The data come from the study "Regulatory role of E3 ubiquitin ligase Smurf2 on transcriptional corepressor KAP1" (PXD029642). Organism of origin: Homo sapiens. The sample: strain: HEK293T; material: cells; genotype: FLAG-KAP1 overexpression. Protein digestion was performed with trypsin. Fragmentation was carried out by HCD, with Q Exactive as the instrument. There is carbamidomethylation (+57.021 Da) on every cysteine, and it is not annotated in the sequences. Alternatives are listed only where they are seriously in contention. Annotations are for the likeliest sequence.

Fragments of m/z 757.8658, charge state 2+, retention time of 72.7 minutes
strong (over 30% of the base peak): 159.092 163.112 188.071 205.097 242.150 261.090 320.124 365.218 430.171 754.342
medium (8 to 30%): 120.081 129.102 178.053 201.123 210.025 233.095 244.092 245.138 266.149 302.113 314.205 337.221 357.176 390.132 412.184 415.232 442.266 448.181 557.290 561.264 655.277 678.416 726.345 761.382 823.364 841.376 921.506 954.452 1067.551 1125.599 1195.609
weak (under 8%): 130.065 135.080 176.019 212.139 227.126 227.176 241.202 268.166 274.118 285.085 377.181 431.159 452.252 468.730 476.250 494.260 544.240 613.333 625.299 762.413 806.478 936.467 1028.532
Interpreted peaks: 159.092 W immonium, 201.123 SL internal, 205.097 y1, 227.176 LL internal, 233.095 a2, 242.150 LQ internal, 244.092 QD internal, 261.090 b2, 266.149 PPA internal, 268.166 PAV internal, 302.113 y2-18, 314.205 SLL internal, 320.124 y2, 357.176 LQD internal, 365.218 PPAV internal, 390.132 b3, 430.171 y3-18, 431.159 y3-17, 442.266 SLLQ internal, 448.181 y3, 452.252 PPAVS internal, 544.240 y4-17, 561.264 y4, 655.277 b6, 726.345 a7, 754.342 b7, 761.382 y6, 823.364 b8-18, 841.376 b8, 954.452 b9, 1028.532 y9, 1067.551 b10, 1125.599 y10, 1195.609 b11
Possible identities:
#1 MEEPPAVSLLQDW - secure
Theoretical neutral mass: 1513.7123 Da
Mass error: +3.1 ppm
Share of listed intensity explained: 70%
Protein's organism: Homo sapiens
Cleavage: one end was not made by the enzyme